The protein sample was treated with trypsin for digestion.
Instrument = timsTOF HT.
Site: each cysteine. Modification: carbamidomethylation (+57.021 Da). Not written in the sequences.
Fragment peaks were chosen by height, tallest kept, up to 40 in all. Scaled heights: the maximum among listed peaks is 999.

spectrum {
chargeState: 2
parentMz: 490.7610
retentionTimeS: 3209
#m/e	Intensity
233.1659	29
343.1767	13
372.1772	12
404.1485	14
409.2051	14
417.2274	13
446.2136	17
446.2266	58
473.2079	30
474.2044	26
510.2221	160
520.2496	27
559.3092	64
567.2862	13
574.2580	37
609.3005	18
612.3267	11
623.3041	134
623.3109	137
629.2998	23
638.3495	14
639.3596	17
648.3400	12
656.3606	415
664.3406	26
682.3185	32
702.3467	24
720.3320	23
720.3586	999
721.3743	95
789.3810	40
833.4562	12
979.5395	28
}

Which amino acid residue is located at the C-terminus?
Lysine, symbol K.

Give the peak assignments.
y4	510.2221
y5 +L	623.3041
y6 +P	720.3586
y7 +L	833.4562
y7++	417.2274
y4-CH4SO	446.2266
y5-CH4SO	559.3092
y6-CH4SO	656.3606
y6-H2O	702.3467
a2	233.1659
internal-PLDM[Oxidation]	473.2079

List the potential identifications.
1) FLPLDM[Oxidation]TK: 95%

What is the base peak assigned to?
The ion y6 accounts for m/z 720.3586: the last 6 residues (PLDMTK), charge 1+.

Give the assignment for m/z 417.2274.
The peak at m/z 417.2274 belongs to y7++, i.e. the last 7 residues (LPLDMTK), charge 2+.